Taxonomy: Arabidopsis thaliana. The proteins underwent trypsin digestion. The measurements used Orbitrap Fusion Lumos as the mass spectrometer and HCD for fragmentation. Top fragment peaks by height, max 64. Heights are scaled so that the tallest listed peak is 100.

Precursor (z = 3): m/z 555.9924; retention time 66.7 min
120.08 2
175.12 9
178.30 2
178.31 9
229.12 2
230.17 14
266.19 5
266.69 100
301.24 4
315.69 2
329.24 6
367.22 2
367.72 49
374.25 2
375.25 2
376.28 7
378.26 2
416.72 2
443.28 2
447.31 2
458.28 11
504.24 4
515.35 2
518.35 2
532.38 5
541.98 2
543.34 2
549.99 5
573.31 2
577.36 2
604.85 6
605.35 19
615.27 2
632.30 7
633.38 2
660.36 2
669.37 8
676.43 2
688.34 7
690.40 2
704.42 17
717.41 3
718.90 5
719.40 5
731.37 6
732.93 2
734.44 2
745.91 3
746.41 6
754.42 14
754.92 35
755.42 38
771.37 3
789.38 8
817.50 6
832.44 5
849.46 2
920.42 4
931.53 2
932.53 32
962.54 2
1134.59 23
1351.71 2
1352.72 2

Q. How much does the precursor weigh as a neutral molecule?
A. Evaluating 3 × (m/z − 1.00728) gives 1664.955 Da.

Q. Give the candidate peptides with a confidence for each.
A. [+229.1629]-VEFVLDSDK[+229.1629]R
Estimated probability: 0.99

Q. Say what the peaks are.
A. {"120.08": "immonium F", "175.12": "y1+", "229.12": "internal LD", "230.17": "cleaved tag", "266.69": "y2++", "301.24": "a1+", "315.69": "y3-NH3++", "329.24": "b1+", "367.72": "y4++", "416.72": "y5-NH3++", "458.28": "b2+", "515.35": "y2-NH3+", "532.38": "y2+", "549.99": "prec-H2O+++", "577.36": "a3+", "604.85": "y8++", "605.35": "b3+", "660.36": "y9-H2O++", "669.37": "y9++", "676.43": "a4+", "704.42": "b4+", "717.41": "y4-NH3+", "734.44": "y4+", "817.50": "b5+", "832.44": "y5-NH3+", "849.46": "y5+", "932.53": "b6+", "962.54": "y6+", "1134.59": "b8+"}

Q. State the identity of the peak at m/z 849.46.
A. Peak m/z 849.46 -> y5+: the last 5 residues (DSDKR), charge 1+.

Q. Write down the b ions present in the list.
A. b1, b2, b3, b4, b5, b6 and b8.

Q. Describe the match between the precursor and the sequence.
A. Error in ppm: +3.0 (calculated m/z 555.9907).